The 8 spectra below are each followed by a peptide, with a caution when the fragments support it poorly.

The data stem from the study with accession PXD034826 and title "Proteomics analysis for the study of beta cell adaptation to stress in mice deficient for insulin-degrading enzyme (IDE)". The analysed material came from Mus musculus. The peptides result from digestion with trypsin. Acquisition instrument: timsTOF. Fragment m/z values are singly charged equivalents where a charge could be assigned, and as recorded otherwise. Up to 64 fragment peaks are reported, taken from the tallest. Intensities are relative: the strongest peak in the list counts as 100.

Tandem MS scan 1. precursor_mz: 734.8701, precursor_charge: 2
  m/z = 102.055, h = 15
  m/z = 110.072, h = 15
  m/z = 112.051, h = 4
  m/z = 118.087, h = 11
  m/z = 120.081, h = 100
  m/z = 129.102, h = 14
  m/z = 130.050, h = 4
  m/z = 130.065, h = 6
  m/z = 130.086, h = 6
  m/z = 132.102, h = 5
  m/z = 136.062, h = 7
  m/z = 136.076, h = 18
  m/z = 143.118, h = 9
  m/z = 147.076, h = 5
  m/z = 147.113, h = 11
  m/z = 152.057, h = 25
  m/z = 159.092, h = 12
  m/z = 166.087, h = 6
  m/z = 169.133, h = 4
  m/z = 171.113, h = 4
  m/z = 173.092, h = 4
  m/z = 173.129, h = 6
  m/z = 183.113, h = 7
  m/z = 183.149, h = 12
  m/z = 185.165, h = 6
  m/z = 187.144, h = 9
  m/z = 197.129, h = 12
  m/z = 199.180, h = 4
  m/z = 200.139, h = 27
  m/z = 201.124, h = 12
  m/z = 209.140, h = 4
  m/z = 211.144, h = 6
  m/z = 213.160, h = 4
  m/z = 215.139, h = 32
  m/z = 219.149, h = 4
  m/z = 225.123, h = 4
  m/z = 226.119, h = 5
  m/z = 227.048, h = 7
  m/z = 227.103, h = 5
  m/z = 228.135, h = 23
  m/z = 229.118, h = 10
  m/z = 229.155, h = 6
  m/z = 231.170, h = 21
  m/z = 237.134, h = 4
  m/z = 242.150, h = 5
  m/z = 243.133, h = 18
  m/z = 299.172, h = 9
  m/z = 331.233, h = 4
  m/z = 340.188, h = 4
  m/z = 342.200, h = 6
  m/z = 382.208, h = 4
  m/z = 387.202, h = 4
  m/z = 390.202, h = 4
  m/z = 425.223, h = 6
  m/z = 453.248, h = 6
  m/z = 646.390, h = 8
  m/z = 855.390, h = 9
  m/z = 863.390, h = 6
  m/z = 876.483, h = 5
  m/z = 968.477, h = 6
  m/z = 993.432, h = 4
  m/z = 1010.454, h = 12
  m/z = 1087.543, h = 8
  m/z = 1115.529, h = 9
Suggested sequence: NLATAYDNFVELV
Reliability: 99%
Error: +0.7 ppm
Marked peaks:
118.087 → y1
231.170 → y2
228.135 → b2
299.172 → b3
863.390 → b8
1010.454 → b9
213.160 → y2-H2O
342.200 → y3-H2O
382.208 → b4-H2O
453.248 → b5-H2O
993.432 → b9-NH3
200.139 → a2
102.055 → imm(E)
120.081 → imm(F)
136.076 → imm(Y)

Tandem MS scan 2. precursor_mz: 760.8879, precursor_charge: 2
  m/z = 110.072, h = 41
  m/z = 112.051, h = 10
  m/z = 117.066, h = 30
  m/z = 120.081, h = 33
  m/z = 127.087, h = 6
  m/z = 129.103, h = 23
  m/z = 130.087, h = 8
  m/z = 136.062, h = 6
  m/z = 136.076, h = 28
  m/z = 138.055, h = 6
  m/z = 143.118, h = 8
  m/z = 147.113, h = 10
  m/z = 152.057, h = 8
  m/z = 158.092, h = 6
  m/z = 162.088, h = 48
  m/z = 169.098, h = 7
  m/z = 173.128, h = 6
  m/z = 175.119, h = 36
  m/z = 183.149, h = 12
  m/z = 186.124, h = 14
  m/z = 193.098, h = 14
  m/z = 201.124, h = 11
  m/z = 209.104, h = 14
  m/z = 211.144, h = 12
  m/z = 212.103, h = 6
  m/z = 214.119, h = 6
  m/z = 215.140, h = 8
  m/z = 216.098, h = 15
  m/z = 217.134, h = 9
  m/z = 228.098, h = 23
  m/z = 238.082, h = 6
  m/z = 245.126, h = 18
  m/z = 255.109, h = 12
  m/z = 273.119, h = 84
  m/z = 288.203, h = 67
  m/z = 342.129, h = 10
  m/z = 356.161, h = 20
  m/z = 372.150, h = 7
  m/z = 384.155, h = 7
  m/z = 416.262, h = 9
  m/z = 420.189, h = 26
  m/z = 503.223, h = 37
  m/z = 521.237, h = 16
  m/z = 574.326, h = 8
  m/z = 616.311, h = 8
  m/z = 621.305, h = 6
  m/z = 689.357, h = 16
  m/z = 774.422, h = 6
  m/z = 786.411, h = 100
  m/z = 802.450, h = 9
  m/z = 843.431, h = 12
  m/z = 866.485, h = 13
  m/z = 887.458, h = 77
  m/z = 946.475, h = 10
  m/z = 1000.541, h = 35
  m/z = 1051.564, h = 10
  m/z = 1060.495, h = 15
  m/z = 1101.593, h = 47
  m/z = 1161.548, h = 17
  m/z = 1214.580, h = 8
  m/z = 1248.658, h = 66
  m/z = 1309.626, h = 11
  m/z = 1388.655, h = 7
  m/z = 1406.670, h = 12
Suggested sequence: (cam)-SQFTITPGSEQIR
Reliability: 75%
Other contenders: other, probability 25%
Marked peaks:
175.119 → y1
288.203 → y2
416.262 → y3
689.357 → y6
786.411 → y7
887.458 → y8
1000.541 → y9
1101.593 → y10
1248.658 → y11
273.119 → b2
420.189 → b3
521.237 → b4
158.092 → y1-NH3
255.109 → b2-H2O
503.223 → b4-H2O
616.311 → b5-H2O
117.066 → a1
245.126 → a2
215.140 → internal-TI
120.081 → imm(F)

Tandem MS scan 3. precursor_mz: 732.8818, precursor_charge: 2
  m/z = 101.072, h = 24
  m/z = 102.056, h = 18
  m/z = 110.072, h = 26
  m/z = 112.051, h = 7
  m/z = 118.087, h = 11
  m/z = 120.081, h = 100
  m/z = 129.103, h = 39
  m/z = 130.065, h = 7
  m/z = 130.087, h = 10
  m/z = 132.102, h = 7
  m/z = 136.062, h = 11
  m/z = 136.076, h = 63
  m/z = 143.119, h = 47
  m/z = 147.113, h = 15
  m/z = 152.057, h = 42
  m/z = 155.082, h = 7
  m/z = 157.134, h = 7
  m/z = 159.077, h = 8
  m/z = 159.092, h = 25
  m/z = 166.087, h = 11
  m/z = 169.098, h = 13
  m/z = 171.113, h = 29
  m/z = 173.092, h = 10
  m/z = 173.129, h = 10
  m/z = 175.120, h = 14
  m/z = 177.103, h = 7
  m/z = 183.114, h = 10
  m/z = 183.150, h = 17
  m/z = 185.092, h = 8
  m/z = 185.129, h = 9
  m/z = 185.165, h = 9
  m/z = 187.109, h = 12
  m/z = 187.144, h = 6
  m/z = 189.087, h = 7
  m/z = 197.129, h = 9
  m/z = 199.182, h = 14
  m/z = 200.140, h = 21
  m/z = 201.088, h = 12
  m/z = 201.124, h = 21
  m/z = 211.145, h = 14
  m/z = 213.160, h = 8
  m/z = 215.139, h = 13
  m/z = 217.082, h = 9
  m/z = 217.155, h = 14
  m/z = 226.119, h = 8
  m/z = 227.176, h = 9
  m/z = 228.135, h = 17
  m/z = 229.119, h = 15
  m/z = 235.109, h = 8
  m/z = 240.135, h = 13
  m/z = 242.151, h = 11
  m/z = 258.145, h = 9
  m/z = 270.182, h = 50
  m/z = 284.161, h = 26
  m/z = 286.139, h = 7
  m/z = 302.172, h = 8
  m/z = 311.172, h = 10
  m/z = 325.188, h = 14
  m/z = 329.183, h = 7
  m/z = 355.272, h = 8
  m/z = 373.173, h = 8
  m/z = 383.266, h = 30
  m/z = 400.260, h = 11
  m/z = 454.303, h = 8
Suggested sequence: GITGVDLFGTTDAVV
Reliability: 45%
Other contenders: other, probability 55%
Marked peaks:
118.087 → y1
217.155 → y2
171.113 → b2
329.183 → b4
270.182 → y3-H2O
311.172 → b4-H2O
143.119 → a2
240.135 → internal-TGV-H2O
258.145 → internal-TGV
286.139 → internal-DAV
373.173 → internal-TGVD
120.081 → imm(F)

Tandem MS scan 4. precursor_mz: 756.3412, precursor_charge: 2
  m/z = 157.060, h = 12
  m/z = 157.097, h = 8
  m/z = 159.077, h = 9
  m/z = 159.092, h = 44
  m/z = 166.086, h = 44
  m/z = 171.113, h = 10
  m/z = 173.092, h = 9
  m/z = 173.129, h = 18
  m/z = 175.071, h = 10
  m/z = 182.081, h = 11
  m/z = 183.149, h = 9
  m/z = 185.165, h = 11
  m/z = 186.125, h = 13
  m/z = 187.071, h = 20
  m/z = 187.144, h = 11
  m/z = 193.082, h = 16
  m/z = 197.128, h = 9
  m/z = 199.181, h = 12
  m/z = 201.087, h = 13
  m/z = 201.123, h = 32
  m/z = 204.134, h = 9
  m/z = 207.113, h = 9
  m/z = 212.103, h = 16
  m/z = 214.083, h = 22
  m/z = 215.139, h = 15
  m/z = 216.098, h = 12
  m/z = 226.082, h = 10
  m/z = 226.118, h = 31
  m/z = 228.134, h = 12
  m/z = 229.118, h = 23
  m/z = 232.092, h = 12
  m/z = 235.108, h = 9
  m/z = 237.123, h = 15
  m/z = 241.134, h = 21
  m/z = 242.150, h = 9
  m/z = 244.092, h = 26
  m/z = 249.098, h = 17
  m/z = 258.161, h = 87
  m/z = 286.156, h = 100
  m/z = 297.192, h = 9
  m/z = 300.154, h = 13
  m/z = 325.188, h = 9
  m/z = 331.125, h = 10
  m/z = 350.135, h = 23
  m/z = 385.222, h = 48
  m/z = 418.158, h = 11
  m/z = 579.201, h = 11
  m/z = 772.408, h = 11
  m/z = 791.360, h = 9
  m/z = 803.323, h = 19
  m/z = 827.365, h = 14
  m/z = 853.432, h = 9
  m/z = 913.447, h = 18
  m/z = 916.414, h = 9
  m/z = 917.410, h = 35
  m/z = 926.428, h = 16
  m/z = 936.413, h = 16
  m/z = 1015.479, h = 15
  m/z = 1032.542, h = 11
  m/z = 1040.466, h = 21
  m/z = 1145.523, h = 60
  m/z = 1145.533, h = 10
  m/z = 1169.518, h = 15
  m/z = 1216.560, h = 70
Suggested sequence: WVVIGDENYGEGSS
Reliability: 55%
Other contenders: other, probability 45%
Marked peaks:
193.082 → y2
286.156 → b2
385.222 → b3
913.447 → b8
175.071 → y2-H2O
232.092 → y3-H2O
418.158 → y5-H2O
258.161 → a2
226.082 → internal-GEG-H2O
244.092 → internal-GEG
331.125 → internal-GEGS
350.135 → internal-YGE
159.092 → imm(W)

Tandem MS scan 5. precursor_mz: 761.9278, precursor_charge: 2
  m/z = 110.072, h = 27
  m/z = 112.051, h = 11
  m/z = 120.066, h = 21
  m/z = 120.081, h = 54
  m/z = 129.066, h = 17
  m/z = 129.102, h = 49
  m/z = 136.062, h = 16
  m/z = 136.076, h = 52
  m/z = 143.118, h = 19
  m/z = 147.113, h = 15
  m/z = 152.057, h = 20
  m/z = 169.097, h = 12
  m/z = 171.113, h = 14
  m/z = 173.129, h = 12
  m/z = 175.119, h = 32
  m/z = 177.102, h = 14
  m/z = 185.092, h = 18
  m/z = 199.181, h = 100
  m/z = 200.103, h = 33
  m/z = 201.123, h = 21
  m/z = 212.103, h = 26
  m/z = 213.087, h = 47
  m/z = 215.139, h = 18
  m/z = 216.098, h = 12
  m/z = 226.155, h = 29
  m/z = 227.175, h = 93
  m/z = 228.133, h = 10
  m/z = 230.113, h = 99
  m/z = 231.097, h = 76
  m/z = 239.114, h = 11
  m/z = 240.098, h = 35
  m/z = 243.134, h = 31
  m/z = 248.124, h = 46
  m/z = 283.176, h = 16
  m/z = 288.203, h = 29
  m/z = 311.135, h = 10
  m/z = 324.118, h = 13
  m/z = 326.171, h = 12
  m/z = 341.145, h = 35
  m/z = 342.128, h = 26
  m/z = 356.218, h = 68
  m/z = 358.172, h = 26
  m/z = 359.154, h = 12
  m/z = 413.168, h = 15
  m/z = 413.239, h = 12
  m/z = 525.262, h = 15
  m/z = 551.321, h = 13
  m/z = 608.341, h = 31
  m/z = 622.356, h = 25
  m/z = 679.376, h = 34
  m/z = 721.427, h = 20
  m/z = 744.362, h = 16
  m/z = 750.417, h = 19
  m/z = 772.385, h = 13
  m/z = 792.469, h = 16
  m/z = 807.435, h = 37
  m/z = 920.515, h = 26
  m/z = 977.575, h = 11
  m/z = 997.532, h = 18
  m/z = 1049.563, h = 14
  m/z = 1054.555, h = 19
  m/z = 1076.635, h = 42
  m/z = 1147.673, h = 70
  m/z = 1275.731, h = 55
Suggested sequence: LLELGPKPEVAQQT
Reliability: 99%
Error: +0.5 ppm
Marked peaks:
120.066 → y1
248.124 → y2
772.385 → y7
997.532 → y9
1054.555 → y10
227.175 → b2
356.218 → b3
977.575 → b9
1076.635 → b10
1147.673 → b11
1275.731 → b12
230.113 → y2-H2O
231.097 → y2-NH3
358.172 → y3-H2O
359.154 → y3-NH3
199.181 → a2
143.118 → internal-LG-CO
171.113 → internal-LG
200.103 → internal-AQ
215.139 → internal-LE-CO
226.155 → internal-PK
243.134 → internal-LE
283.176 → internal-GPK
326.171 → internal-PEV
413.239 → internal-LELG
551.321 → internal-PKPEV
622.356 → internal-PKPEVA

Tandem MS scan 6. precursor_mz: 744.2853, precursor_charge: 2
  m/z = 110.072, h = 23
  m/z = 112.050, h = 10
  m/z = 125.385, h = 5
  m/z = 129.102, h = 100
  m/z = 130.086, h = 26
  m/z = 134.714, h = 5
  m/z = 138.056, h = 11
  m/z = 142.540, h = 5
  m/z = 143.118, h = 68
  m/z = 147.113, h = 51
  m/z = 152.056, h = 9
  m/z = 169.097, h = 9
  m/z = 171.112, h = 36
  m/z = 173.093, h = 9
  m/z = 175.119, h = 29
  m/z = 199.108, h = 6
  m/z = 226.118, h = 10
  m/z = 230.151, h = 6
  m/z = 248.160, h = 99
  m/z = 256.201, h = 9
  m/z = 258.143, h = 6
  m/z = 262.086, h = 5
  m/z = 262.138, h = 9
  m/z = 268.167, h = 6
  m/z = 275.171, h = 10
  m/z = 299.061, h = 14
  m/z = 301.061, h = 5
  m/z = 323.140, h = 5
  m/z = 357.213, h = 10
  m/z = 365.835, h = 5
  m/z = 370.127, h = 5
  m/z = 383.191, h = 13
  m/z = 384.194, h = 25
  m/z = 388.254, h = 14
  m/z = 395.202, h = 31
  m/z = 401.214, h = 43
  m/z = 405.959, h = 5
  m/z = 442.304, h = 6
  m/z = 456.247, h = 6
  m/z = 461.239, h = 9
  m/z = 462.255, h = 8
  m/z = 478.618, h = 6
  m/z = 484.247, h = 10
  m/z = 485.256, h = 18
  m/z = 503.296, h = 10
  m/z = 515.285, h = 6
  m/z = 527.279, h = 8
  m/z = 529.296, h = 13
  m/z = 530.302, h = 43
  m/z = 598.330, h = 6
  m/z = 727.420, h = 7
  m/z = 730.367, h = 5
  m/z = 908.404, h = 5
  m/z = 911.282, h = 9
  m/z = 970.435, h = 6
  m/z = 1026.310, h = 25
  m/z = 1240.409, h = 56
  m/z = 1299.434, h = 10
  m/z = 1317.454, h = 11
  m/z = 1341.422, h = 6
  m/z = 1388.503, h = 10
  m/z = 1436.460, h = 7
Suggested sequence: VAEDDEDDDVDTK + a sodium ion in place of a proton (+21.982 Da) (site open)
Reliability: 90%
Marked peaks:
147.113 → y1
248.160 → y2
462.255 → y4
1317.454 → y11
1388.503 → y12
171.112 → b2
911.282 → b8
1026.310 → b9
1240.409 → b11
129.102 → y1-H2O
130.086 → y1-NH3
230.151 → y2-H2O
1299.434 → y11-H2O
143.118 → a2

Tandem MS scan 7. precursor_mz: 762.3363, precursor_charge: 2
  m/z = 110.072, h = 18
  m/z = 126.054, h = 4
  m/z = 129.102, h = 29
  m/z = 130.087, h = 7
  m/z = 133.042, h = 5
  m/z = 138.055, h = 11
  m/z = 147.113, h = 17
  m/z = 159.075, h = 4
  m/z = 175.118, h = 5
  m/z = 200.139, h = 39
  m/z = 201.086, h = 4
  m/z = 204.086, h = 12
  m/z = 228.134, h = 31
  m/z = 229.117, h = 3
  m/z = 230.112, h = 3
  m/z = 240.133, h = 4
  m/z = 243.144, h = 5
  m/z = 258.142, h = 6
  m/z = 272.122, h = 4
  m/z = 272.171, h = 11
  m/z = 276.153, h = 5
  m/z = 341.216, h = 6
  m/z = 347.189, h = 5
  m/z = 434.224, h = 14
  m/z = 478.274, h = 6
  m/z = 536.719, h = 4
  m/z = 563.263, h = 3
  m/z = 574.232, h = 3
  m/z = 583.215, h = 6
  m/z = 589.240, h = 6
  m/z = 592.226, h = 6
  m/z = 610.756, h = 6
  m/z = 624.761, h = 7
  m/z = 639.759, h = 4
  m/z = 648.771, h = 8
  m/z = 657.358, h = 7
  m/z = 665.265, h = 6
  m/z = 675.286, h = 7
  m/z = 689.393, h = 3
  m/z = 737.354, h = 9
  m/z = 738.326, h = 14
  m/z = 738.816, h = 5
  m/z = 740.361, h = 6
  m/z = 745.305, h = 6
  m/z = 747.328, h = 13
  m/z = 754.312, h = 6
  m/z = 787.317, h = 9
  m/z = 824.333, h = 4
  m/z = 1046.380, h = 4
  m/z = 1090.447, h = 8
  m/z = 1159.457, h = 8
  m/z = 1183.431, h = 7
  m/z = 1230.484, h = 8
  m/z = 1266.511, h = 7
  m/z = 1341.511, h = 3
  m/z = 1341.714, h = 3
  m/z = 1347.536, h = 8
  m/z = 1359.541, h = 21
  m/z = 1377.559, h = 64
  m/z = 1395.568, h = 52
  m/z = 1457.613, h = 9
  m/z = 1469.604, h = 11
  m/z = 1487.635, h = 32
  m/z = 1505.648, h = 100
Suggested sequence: NIIHGSDSVESAEK with a calcium ion in place of two protons (+37.947 Da) (unlocalised)
Reliability: 90%
Marked peaks:
147.113 → y1
276.153 → y2
347.189 → y3
434.224 → y4
787.317 → y7
1046.380 → y10
1183.431 → y11
592.226 → y11^2
648.771 → y12^2
228.134 → b2
341.216 → b3
478.274 → b4
737.354 → b7
1090.447 → b10
589.240 → b11^2
624.761 → b12^2
1377.559 → b13
129.102 → y1-H2O
130.087 → y1-NH3
258.142 → y2-H2O
583.215 → y5-H2O
639.759 → y12-H2O^2
536.719 → b10-H2O^2
1159.457 → b11-H2O
1230.484 → b12-H2O
1359.541 → b13-H2O
200.139 → a2
159.075 → internal-SA
201.086 → internal-AE
110.072 → imm(H)

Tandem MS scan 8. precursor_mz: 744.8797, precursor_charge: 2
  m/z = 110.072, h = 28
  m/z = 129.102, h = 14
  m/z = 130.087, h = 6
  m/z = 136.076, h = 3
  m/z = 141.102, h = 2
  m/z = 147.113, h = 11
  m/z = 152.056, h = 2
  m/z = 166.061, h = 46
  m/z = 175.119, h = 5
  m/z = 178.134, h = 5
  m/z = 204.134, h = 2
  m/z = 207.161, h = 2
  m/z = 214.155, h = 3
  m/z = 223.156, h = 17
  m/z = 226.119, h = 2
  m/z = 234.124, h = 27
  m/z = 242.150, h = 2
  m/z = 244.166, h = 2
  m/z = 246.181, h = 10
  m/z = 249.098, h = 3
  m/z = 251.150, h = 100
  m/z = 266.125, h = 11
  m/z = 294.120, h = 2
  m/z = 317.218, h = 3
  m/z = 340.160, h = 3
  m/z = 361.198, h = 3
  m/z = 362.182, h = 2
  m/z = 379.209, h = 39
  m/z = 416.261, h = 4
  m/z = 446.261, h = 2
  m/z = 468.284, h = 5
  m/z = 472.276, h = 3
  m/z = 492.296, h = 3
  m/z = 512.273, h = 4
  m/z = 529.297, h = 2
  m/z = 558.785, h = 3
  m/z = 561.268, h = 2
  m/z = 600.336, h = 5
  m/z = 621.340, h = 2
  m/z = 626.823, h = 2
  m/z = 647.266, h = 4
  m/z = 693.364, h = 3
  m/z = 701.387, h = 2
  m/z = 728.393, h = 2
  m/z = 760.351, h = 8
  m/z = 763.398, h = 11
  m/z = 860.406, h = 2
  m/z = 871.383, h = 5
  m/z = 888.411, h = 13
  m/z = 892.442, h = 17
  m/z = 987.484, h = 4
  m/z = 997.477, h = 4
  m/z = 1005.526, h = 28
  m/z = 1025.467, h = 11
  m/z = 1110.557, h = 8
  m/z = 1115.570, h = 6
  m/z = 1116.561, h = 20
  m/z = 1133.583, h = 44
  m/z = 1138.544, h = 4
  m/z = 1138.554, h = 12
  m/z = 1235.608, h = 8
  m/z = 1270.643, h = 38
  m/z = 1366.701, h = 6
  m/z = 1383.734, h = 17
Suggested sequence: IHQIEYAM(cam)EAVK
Reliability: 75%
Other contenders: other, probability 25%
Marked peaks:
147.113 → y1
246.181 → y2
317.218 → y3
446.261 → y4
1110.557 → y9
251.150 → b2
379.209 → b3
492.296 → b4
621.340 → b5
129.102 → y1-H2O
130.087 → y1-NH3
361.198 → b3-H2O
362.182 → b3-NH3
223.156 → a2
110.072 → imm(H)
136.076 → imm(Y)